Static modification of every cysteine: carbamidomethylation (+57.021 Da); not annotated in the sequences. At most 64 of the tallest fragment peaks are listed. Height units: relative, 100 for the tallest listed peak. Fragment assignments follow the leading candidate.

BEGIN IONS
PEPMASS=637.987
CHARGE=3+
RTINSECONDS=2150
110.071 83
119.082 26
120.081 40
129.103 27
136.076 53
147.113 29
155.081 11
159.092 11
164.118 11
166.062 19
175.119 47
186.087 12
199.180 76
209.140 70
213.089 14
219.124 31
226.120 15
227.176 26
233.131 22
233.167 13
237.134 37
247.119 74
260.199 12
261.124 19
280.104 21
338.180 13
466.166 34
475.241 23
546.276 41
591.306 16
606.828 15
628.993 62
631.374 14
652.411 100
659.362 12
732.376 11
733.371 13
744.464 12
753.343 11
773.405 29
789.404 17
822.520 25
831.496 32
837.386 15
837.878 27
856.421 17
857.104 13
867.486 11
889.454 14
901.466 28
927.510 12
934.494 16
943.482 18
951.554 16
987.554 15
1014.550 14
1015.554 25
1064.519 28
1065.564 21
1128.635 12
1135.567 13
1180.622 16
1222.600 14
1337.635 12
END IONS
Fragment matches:
175.119,y1 +R
338.180,y2 +Y
475.241,y3 +H
546.276,y4 +A
659.362,y5 +I
773.405,y6 +N
901.466,y7 +Q
1064.519,y8 +Y
1135.567,y9 +A
1222.600,y10 +S
1337.635,y11 +D
227.176,b2 +LL
753.343,y13-NH3++
199.180,a2
110.071,Imm-H
136.076,Imm-Y
Top hit: LLYGQDSAYQNIAHYR
Estimated confidence: 0.99
Modifications: none
Elemental formula: C86H126N24O26
Calculated monoisotopic mass: 1910.9275 Da
Share of listed intensity explained: 31%
Backbone bonds with an ion: 12 of 15

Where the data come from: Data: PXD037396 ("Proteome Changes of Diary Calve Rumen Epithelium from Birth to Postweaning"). The biological source of the sample is Bos taurus. The sample: strain: Holstein; material: rumen epithelium. Cleaved with trypsin. Fragment spectra were generated by HCD and measured on Q Exactive HF.